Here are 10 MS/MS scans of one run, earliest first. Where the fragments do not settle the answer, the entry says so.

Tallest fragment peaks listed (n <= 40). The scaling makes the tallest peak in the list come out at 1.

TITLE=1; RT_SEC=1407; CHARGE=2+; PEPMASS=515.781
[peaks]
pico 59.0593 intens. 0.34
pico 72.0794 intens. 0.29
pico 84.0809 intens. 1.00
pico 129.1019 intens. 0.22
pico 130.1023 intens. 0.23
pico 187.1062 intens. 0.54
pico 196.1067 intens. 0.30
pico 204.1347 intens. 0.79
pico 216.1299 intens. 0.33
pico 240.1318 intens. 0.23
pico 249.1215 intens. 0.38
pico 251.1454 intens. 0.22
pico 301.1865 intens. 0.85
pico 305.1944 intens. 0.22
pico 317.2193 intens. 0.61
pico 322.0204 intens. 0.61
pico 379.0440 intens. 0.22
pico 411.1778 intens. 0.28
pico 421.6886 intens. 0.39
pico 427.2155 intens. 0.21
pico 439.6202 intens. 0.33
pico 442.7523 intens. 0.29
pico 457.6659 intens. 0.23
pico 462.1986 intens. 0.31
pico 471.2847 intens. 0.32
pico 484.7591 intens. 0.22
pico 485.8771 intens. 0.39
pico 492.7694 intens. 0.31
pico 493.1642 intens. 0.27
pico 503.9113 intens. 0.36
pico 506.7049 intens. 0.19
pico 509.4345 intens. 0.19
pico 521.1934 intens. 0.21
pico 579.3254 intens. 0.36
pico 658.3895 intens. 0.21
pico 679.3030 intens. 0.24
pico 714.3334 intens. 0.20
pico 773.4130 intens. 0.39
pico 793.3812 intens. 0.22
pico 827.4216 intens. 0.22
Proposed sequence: [Formyl]-TKDNNLLGK
Confidence in the match: 80%
Other contenders: T[Formyl]KDNNLLGK [5%]
Positional isomers that this scan does not fully resolve.
Fragment annotation for the first candidate:
204.13	y2
317.22	y3
658.39	y6
773.41	y7
714.33	b6
827.42	b7
129.10	y1-H2O
187.11	y2-NH3
442.75	y8-NH3 2+
240.13	b2-H2O
84.08	imm. K-NH3

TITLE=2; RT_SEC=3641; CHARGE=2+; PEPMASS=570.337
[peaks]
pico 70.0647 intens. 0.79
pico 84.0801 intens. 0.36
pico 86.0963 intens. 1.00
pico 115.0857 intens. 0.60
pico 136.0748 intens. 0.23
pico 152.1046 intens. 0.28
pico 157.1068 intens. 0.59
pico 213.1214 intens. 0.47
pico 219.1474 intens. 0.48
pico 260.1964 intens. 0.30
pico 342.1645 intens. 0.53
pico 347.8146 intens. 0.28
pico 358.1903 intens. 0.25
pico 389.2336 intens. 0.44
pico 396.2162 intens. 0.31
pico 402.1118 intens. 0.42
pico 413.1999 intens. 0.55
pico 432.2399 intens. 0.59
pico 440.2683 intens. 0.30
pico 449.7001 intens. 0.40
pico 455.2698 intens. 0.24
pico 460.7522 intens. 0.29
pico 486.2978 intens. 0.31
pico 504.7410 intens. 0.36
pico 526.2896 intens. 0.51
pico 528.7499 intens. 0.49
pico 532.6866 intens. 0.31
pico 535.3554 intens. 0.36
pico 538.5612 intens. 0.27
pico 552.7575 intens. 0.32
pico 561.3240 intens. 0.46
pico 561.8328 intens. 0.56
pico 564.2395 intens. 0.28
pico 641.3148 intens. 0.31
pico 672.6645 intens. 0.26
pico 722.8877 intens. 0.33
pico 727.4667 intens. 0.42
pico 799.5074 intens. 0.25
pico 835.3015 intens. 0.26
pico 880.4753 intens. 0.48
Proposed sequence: [Formyl]-ALEALKPELK
Confidence in the match: 85%
Other contenders: anything else [15%]
Fragment annotation:
260.20	y2
389.23	y3
486.30	y4
727.47	y6
213.12	b2
342.16	b3
413.20	b4
526.29	b5
880.48	b8
455.27	y8-H2O 2+
561.32	parent-H2O 2+
561.83	parent-NH3 2+
70.06	imm. P
84.08	imm. K-NH3
86.10	imm. L/I

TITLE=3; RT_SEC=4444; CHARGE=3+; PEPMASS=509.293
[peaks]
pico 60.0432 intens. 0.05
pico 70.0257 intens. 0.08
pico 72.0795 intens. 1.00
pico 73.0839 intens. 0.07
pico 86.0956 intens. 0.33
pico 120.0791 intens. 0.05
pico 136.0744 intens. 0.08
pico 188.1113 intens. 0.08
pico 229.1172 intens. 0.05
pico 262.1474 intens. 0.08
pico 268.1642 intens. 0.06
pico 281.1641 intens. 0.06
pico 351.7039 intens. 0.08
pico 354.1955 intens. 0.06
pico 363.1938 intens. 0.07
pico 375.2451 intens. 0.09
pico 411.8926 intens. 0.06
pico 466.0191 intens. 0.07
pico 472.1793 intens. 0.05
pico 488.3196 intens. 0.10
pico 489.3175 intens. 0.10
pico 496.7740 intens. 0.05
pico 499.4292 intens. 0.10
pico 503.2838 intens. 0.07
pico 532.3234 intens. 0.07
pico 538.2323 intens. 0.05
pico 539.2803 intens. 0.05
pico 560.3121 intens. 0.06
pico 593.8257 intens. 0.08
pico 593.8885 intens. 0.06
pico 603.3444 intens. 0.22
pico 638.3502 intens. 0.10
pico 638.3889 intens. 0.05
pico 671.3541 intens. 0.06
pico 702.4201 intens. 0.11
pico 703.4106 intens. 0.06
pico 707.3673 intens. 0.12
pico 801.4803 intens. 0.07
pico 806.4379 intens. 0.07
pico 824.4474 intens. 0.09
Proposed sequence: [Formyl]-VPTVNVSVVDLTVR
Confidence in the match: 35%
Other contenders: anything else [65%]
Fragment annotation:
488.32	y4
603.34	y5
702.42	y6
801.48	y7
539.28	b5
638.35	b6
824.45	b8
707.37	b7-H2O
806.44	b8-H2O
503.28	parent-H2O 3+
229.12	int(DL)
60.04	imm. S
72.08	imm. V
86.10	imm. L/I
73.08	imm. V 13C

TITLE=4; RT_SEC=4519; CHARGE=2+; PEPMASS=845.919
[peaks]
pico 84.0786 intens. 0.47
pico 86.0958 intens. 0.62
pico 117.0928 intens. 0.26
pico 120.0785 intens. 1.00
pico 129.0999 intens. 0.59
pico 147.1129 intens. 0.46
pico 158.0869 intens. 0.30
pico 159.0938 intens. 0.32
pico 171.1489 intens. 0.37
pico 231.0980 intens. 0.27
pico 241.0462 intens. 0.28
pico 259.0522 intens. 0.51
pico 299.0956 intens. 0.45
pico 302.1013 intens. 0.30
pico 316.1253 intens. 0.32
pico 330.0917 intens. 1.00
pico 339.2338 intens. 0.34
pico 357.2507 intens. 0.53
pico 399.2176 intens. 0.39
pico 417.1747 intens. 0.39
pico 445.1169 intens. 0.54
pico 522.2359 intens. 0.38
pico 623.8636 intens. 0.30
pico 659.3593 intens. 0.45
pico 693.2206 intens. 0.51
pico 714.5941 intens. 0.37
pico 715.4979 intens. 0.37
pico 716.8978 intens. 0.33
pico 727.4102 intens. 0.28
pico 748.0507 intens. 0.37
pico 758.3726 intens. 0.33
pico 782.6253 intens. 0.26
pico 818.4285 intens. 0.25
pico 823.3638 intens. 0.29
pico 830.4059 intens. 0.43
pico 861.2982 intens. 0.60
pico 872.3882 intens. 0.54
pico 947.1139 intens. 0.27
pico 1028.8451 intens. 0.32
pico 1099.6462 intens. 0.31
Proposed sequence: [Formyl]-DDADFTWEVVKPLK
Confidence in the match: 35%
Other contenders: anything else [65%]
Fragment annotation:
147.11	y1
357.25	y3
1099.65	y9
623.86	y10 2+
716.90	y12 2+
259.05	b2
330.09	b3
445.12	b4
241.05	b2-H2O
861.30	b7-H2O
302.10	a3
417.17	int(TWE)
86.10	imm. L/I
120.08	imm. F
159.09	imm. W

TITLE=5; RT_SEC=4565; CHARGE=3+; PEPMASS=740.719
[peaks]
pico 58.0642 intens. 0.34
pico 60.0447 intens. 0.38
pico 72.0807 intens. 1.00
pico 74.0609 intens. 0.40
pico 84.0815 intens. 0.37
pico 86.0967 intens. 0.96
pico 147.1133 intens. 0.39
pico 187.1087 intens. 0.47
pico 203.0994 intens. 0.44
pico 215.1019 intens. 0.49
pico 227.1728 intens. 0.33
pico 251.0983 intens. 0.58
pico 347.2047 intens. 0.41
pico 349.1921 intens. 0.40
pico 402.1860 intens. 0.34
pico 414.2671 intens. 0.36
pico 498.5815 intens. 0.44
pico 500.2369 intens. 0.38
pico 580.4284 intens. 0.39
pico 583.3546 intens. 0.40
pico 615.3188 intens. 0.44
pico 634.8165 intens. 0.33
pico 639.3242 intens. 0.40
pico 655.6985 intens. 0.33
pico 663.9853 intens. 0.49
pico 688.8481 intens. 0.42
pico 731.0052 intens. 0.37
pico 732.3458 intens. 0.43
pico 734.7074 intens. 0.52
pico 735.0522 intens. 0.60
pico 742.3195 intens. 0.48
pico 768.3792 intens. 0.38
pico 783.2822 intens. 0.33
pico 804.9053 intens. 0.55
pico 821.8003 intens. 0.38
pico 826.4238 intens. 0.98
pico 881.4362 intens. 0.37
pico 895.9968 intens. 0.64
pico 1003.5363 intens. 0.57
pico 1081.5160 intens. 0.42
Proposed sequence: no peptide assigned

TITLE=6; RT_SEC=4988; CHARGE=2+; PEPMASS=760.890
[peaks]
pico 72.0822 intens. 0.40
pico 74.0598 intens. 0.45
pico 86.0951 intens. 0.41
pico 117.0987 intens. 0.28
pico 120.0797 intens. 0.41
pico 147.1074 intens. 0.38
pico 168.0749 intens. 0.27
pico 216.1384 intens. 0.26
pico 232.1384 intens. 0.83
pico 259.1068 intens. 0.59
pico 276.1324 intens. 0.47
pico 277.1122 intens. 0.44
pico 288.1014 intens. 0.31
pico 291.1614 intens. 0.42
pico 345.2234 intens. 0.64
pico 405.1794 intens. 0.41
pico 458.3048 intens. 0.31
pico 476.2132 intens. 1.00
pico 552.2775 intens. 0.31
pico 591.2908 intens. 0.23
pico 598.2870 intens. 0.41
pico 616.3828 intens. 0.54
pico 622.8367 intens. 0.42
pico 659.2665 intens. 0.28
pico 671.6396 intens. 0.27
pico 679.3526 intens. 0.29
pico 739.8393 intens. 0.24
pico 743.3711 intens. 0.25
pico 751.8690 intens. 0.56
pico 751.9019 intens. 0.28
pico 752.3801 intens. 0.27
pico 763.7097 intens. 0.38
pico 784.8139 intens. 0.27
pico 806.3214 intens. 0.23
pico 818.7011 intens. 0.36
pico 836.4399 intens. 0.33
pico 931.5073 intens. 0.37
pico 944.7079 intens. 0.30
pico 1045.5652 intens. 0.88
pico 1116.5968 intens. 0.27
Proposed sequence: [Formyl]-FTQANSEVSALLGR
Confidence in the match: 90%
Fragment annotation:
232.14	y2
345.22	y3
458.30	y4
616.38	y6
931.51	y9
1045.57	y10
1116.60	y11
622.84	y12 2+
405.18	b3
476.21	b4
806.32	b7
259.11	b2-H2O
659.27	b6-H2O
751.87	parent-H2O 2+
752.38	parent-NH3 2+
72.08	imm. V
74.06	imm. T
86.10	imm. L/I
120.08	imm. F

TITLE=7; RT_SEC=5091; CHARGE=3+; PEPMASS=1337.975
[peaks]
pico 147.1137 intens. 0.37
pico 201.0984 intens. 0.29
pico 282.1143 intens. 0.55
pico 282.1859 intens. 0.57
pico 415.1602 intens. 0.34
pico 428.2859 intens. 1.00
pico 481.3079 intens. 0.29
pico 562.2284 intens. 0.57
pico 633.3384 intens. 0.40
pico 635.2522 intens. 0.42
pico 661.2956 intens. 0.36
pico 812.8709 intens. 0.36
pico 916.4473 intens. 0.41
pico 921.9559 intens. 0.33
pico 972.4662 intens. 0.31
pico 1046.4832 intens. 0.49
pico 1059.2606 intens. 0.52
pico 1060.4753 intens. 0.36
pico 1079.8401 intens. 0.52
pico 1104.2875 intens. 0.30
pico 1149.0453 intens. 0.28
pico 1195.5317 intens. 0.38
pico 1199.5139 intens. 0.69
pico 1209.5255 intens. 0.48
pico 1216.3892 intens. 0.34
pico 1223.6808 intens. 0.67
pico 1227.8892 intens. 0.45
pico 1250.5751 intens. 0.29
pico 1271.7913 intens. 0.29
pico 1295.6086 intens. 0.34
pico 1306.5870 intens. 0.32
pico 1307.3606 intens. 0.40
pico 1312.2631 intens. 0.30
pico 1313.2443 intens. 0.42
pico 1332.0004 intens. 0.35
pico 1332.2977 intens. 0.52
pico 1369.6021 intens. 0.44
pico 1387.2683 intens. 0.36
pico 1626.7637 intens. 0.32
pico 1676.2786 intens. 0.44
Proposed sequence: DAPMFVVGVNEHEYKPELDIVSNASC[Carbamidomethyl]TTNC[Carbamidomethyl]LAPLAK + a sodium ion in place of a proton (+21.982 Da) (site open)
Confidence in the match: 40%
Other contenders: anything else [60%]
Fragment annotation:
147.11	y1
428.29	y4
1626.76	y29 2+
1676.28	y30 2+
415.16	b4
562.23	b5
661.30	b6
916.45	b9
1332.30	parent-NH3 3+

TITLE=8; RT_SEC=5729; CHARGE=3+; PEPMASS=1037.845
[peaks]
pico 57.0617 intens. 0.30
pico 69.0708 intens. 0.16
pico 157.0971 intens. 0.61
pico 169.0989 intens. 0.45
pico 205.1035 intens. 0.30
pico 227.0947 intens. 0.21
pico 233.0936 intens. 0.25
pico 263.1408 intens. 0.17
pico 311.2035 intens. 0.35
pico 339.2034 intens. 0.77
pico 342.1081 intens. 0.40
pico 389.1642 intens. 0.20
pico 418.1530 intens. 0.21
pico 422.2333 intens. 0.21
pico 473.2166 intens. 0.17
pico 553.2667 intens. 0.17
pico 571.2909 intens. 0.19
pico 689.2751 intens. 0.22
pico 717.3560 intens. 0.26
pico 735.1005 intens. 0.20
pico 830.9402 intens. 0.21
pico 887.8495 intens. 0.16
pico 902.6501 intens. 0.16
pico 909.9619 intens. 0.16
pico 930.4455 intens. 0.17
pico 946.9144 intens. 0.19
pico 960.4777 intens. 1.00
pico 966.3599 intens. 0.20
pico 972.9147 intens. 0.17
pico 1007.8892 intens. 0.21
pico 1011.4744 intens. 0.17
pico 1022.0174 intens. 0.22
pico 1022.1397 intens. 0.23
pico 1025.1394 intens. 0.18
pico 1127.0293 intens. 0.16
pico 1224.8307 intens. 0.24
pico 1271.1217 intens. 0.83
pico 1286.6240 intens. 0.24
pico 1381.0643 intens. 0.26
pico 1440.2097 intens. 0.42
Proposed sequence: no reliable match

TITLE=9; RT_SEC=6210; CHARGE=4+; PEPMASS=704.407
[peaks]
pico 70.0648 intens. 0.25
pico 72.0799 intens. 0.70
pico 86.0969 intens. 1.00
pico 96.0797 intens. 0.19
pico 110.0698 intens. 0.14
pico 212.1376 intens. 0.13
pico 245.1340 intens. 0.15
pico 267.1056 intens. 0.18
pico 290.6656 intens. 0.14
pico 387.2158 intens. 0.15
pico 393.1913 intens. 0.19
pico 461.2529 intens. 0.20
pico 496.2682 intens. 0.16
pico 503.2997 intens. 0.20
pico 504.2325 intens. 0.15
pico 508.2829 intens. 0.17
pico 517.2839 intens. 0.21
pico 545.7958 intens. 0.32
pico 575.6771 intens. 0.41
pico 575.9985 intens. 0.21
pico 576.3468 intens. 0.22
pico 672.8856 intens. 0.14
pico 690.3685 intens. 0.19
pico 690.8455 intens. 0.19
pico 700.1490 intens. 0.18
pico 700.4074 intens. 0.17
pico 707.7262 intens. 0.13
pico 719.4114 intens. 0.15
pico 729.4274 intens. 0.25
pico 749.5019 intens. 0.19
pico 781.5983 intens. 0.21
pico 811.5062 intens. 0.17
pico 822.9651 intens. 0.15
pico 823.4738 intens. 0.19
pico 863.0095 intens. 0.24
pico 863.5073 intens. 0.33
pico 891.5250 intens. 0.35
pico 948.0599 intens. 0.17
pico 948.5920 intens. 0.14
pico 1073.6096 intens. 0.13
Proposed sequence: [Formyl]-THKPLSVELGPGILGTIFDGIQRPLK
Confidence in the match: 20%
Other contenders: T[Formyl]HKPLSVELGPGILGTIFDGIQRPLK [10%]; anything else [70%]
Positional isomers that this scan does not fully resolve.
Fragment annotation for the first candidate:
811.51	y7
1073.61	y9
672.89	y12 2+
729.43	y13 2+
863.01	y16 2+
575.68	y16 3+
891.53	y17 2+
948.06	y18 2+
267.11	b2
517.28	b9 2+
545.80	b10 2+
387.22	b7-H2O 2+
508.28	b9-H2O 2+
700.15	parent-NH3 4+
70.06	imm. P
72.08	imm. V
86.10	imm. L/I
110.07	imm. H
863.51	y16 2+ 13C

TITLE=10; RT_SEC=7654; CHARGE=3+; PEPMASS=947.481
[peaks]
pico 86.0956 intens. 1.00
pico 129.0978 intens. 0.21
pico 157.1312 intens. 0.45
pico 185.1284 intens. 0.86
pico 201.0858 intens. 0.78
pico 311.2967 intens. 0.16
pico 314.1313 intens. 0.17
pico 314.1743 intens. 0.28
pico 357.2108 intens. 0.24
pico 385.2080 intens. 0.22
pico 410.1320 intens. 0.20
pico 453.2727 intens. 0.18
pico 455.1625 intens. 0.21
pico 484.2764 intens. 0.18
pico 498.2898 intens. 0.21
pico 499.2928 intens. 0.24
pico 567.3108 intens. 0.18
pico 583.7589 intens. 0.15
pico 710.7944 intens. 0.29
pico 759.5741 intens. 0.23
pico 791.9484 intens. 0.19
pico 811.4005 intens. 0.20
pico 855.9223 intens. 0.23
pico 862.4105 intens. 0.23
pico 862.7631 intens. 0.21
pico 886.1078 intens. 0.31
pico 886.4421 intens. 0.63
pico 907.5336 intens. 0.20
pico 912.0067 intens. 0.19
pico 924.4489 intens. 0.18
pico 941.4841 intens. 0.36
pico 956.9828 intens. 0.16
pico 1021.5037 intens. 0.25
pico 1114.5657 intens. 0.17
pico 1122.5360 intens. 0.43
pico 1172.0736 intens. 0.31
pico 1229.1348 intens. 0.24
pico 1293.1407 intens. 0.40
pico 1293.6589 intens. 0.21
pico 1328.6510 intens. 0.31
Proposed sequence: EAIALSVDHKPDREDEYARIEAAGGK
Confidence in the match: 35%
Other contenders: anything else [65%]
Fragment annotation:
1021.50	y18 2+
1172.07	y21 2+
201.09	b2
314.17	b3
385.21	b4
498.29	b5
567.31	b6-H2O
357.21	a4
941.48	parent-H2O 3+
86.10	imm. L/I

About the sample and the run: The sample was sourced from Morus alba. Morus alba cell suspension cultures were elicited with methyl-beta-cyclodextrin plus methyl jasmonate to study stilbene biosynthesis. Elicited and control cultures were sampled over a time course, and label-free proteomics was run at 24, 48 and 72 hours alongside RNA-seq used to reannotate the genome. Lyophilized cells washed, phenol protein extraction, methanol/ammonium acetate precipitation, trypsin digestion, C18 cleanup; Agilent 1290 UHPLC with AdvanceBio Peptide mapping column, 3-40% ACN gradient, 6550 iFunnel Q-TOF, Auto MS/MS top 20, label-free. Sample details: material: suspension culture cells; extract: total protein, phenol extraction, tryptic digest; time: 24 h. The peptides come from proteins digested with trypsin. Tandem mass spectra were obtained on 6550 iFunnel Q-TOF LC/MS by means of CID fragmentation.